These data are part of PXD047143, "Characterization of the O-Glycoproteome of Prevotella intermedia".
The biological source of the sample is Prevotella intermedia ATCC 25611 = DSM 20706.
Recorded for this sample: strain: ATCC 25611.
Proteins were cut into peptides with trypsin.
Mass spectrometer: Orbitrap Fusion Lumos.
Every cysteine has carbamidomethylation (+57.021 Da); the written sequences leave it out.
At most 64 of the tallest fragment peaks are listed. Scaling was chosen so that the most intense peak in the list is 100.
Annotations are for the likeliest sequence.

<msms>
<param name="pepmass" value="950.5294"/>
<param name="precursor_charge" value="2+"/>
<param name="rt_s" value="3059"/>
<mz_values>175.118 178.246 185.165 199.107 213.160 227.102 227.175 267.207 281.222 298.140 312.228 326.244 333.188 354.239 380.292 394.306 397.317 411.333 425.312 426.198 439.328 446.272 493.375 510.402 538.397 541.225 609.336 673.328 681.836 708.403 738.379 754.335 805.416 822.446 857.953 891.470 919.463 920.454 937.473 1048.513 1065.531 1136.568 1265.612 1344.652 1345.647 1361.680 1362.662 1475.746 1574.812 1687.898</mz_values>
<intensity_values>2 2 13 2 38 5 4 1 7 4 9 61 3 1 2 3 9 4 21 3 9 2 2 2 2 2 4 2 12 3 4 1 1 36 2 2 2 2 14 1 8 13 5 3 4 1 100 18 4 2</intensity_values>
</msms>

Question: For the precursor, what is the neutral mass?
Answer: It comes to 1899.044 Da, via (m/z − 1.00728) × 2.

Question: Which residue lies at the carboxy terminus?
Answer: That is arginine (R).

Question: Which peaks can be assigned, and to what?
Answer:
175.118	y1
185.165	a2
199.107	int. PE-CO
213.160	b2
227.102	int. PE
227.175	int. LL
298.140	int. PEA
326.244	b3
333.188	y3
397.317	a4
425.312	b4
426.198	int. PEAQ
439.328	int. LLVL
446.272	y4
510.402	a5
538.397	b5
541.225	int. PEAQN[+0.9840]
609.336	y5
673.328	y12-NH3++
681.836	y12++
708.403	y6
738.379	y13++
805.416	y7-NH3
822.446	y7
919.463	y8-H2O
920.454	y8-NH3
937.473	y8
1048.513	y9-NH3
1065.531	y9
1136.568	y10
1265.612	y11
1344.652	y12-H2O
1345.647	y12-NH3
1362.662	y12
1475.746	y13
1574.812	y14
1687.898	y15

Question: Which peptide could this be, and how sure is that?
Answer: VLLVLPEAQN[+0.9840]NVYLSAR - firm, 98%

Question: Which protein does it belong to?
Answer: Large ribosomal subunit protein uL4 (rplD, A0A0S3UJA6), residues 153 to 169.